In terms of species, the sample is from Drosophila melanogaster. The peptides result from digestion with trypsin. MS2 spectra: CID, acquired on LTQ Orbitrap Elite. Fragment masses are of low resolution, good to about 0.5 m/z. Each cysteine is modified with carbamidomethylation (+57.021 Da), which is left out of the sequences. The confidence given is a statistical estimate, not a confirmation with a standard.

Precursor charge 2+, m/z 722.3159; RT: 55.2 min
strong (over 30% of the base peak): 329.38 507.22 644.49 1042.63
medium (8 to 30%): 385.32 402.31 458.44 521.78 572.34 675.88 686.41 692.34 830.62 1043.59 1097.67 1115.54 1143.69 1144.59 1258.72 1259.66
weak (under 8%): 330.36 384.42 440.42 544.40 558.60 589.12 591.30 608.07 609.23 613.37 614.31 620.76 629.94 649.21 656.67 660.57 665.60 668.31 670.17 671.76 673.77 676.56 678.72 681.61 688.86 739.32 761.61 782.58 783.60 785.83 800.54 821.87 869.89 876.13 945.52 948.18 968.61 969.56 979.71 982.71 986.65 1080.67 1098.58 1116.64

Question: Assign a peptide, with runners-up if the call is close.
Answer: NADTPDWWEPGR
P(correct): 99%

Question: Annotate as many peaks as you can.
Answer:
ion	m/z
y3	329.38
y4	458.44
y5	644.49
y6	830.62
y7	945.52
y8	1042.63
y8++	521.78
y9	1143.69
y9++	572.34
y10	1258.72
y10++	629.94
y11++	665.60
b4	402.31
b7	800.54
b8	986.65
b9	1115.54
y4-H2O	440.42
b4-H2O	384.42
b4-NH3	385.32
b8-H2O	968.61
b9-H2O	1097.67
y8 iso1	1043.59
b9 iso1	1116.64
y10 iso1	1259.66

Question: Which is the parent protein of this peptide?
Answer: Kismet, isoform C (kis, B7Z002), residues 3563 to 3574; number of other genes with the same peptide: 1.

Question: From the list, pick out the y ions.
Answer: y3, y4, y5, y6, y7, y8, y9, y10 and y11.

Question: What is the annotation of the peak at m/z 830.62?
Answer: The ion y6 accounts for m/z 830.62: the last 6 residues (WWEPGR), charge 1+.

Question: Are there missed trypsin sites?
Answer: No, none.